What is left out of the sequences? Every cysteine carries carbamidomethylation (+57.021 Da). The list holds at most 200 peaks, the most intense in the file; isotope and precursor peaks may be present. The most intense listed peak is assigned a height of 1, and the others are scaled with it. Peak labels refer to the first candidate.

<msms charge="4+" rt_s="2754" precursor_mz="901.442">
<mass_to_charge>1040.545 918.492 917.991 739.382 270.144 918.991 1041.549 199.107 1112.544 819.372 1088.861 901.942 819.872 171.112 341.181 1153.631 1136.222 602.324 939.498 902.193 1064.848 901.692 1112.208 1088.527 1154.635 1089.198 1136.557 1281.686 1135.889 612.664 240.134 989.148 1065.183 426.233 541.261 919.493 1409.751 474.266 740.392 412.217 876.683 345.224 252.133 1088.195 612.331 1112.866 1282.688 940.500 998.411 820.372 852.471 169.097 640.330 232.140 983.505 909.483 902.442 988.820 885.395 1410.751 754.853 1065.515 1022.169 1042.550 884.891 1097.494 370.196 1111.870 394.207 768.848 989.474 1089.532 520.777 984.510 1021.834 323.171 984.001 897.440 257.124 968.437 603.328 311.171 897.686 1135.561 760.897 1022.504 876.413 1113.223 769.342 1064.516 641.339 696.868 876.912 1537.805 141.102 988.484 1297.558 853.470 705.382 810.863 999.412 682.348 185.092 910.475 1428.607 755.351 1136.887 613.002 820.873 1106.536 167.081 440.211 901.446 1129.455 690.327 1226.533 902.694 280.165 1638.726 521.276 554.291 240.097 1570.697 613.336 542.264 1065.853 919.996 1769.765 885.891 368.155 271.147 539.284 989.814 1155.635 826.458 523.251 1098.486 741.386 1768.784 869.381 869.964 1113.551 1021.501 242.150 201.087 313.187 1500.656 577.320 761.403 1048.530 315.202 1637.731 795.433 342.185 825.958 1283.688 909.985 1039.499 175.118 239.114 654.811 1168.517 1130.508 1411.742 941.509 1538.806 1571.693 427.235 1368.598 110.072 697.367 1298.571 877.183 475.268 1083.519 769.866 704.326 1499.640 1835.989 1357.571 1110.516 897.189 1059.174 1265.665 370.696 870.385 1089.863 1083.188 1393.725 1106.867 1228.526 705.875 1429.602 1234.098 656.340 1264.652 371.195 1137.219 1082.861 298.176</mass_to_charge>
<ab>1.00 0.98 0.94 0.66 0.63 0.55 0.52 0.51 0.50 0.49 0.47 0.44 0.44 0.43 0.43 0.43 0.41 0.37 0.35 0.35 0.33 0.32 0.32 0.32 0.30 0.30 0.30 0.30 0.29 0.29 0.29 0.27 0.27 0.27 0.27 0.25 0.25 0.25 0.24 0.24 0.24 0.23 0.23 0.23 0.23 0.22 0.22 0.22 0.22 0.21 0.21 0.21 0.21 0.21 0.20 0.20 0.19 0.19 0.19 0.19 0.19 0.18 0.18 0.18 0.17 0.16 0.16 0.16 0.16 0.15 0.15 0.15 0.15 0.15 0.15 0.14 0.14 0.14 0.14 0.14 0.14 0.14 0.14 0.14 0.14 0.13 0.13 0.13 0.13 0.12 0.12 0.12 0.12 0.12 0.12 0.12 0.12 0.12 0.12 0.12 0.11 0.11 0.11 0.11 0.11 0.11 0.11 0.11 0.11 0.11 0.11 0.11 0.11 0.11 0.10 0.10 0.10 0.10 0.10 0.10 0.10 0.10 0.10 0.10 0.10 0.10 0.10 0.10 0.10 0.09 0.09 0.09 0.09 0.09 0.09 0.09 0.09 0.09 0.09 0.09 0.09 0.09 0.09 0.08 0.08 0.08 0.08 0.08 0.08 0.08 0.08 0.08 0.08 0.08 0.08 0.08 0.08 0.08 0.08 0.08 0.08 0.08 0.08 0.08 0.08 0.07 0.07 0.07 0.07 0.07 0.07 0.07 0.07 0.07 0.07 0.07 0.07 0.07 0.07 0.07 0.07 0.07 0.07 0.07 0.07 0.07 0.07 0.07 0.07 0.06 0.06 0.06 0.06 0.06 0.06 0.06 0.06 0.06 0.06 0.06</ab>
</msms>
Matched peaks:
110.072 imm(H)
141.102 internal PA-CO
167.081 internal PS-H2O
169.097 internal PA
171.112 internal LG
175.118 y1
185.092 internal PS
201.087 internal AE
232.140 y2
240.134 internal PAA
242.150 internal LQ
257.124 internal QQ
280.165 internal PSL-H2O
298.176 internal PSL
311.171 internal PAAA
345.224 y3
370.196 y6++
370.696 y6++ isotope
371.195 y6++ 2nd isotope
426.233 internal PSLQ
427.235 internal PSLQ isotope
440.211 internal PAAAE
474.266 y4
475.268 y4 isotope
520.777 y9++
521.276 y9++ isotope
539.284 internal PAAAEV
554.291 internal PSLQQ
577.320 y10++
602.324 y5
603.328 y5 isotope
612.331 y16+++
612.664 y16+++ isotope
613.002 y16+++ 2nd isotope
613.336 y16+++ 3rd isotope
682.348 b7
696.868 y12-NH3++
697.367 y12-NH3++ isotope
705.382 y12++
739.382 y6
740.392 y6 isotope
754.853 b15++
755.351 b15++ isotope
760.897 y13-NH3++
761.403 y13-NH3++ isotope
810.863 b16-NH3++
819.372 b16++
819.872 b16++ isotope
820.372 b16++ 2nd isotope
820.873 b16++ 3rd isotope
825.958 y14++
826.458 y14++ isotope
852.471 y7
853.470 y7 isotope
884.891 b17++
885.395 b17++ isotope
885.891 b17++ 2nd isotope
897.189 precursor-NH3++++
897.440 precursor-NH3++++ isotope
897.686 precursor-NH3++++ 2nd isotope
901.446 precursor++++
901.692 precursor++++ isotope
901.942 precursor++++ 2nd isotope
902.193 precursor++++ 3rd isotope
909.483 y16-NH3++
909.985 y16-NH3++ isotope
917.991 y16++
918.492 y16++ isotope
918.991 y16++ 2nd isotope
919.493 y16++ 3rd isotope
939.498 y8
940.500 y8 isotope
941.509 y8 2nd isotope
983.505 y17++
984.001 y17++ isotope
984.510 y17++ 2nd isotope
1040.545 y9
1041.549 y9 isotope
1042.550 y9 2nd isotope
1097.494 b21++
1153.631 y10
1154.635 y10 isotope
1155.635 y10 2nd isotope
1264.652 y11-NH3
1265.665 y11-NH3 isotope
1281.686 y11
1282.688 y11 isotope
1283.688 y11 2nd isotope
1409.751 y12
1410.751 y12 isotope
1411.742 y12 2nd isotope
1537.805 y13
1538.806 y13 isotope
1637.731 b16
1638.726 b16 isotope
1768.784 b17
Interpretation: (+42.01)-TPAAAEVPREDSNAGEMPSLQQQITSLHQELGR, 0.99
Calculated mass: 3601.7431 Da
Bond coverage: 18 of 32
Observed mass: 3601.739 Da
Residues whose order the peaks leave open: T1-V7, P8-G15, P18-S19

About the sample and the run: The sample was obtained from Homo sapiens. Dissociation method: HCD.